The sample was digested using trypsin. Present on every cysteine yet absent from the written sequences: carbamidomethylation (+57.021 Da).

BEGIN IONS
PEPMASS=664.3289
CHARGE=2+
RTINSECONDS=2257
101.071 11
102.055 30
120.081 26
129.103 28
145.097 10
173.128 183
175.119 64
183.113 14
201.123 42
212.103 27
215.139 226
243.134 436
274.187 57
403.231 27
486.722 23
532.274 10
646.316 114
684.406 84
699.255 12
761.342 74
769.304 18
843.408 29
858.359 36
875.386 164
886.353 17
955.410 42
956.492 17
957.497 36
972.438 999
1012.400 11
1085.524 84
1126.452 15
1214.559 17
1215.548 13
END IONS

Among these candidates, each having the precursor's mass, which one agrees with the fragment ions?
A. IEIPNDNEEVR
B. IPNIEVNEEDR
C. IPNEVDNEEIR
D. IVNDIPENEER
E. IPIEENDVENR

(A)

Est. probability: 99%
Peak assignments: 972.438 y8+ | 243.134 b2+ | 215.139 a2+ | 875.386 y7+ | 646.316 y5+ | 1085.524 y9+ | 761.342 y6+ | 175.119 y1+ | 274.187 y2+ | 955.410 y8-NH3+ | 858.359 y7-NH3+ | 102.055 imm(E) | 212.103 int PN | 403.231 y3+ | 486.722 y8++ | 1214.559 y10+ | 699.255 int PNDNEE | 532.274 y4+